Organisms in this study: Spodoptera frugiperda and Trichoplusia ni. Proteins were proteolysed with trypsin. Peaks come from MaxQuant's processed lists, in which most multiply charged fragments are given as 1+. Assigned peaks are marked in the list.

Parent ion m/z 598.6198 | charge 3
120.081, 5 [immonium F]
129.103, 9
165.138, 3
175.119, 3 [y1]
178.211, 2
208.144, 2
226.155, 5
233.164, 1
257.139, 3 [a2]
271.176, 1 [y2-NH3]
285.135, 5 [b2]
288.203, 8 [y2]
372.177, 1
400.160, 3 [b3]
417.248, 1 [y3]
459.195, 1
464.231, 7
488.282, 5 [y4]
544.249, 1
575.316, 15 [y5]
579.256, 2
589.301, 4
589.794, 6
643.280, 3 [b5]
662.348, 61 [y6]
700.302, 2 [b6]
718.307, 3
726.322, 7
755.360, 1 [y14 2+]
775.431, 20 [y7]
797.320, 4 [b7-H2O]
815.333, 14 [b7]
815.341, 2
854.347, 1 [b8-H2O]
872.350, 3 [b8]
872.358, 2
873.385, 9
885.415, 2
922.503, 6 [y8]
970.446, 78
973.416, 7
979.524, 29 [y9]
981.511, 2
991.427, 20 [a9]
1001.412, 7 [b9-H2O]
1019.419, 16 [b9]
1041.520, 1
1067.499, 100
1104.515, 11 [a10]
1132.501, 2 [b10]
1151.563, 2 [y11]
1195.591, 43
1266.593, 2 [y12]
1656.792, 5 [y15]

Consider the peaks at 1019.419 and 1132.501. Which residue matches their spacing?
The separation is 113.082, consistent with leucine or isoleucine (L/I) at residue mass 113.084.

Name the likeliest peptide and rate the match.
HFDKDGN[+0.9840]GFISSAELR (prob. 99%)

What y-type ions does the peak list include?
y1, y2, y3, y4, y5, y6, y7, y8, y9, y11, y12, y14 and y15.